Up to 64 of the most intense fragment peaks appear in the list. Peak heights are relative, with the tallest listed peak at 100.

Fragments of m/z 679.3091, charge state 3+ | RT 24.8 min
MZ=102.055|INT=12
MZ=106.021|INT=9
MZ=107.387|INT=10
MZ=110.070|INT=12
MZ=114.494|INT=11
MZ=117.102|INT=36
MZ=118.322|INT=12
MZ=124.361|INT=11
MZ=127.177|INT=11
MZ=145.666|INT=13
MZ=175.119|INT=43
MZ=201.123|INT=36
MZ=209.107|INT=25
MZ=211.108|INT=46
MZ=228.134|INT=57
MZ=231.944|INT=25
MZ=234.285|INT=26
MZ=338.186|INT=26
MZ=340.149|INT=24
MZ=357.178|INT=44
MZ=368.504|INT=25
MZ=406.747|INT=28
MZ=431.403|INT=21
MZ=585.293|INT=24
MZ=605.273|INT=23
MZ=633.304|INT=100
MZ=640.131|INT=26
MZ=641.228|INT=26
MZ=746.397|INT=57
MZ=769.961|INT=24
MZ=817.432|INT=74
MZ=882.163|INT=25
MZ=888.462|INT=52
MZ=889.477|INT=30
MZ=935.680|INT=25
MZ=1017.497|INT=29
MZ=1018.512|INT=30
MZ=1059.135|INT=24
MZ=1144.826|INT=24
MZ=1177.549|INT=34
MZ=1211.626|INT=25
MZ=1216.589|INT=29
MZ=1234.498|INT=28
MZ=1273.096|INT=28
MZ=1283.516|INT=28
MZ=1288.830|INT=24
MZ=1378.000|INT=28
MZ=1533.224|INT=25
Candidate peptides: {"VQEVSSDGGC(+57.02)EAALGTHYR": 0.99}
PTMs: carbamidomethylation on C10
Molecular formula: C83H130N26O32S
Monoisotopic mass: 2034.9065 Da
Precursor error: -0.5 ppm
Intensity explained: 43%
Cleavages seen: 10 of 18
Order not shown by the fragments: V1-Q2, V4-G9, G15-H17
Ion assignments: [(633.304, "y5"), (817.432, "y7"), (746.397, "y6"), (228.134, "b2"), (888.462, "y8"), (211.108, "b2-NH3"), (357.178, "b3"), (175.119, "y1"), (1177.549, "y10"), (1017.497, "y9"), (338.186, "y2"), (340.149, "b3-NH3"), (102.055, "Imm-E"), (110.070, "Imm-H")]

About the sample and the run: The sample: run type: standard. Dissociation method: HCD. Material: synthetic peptides.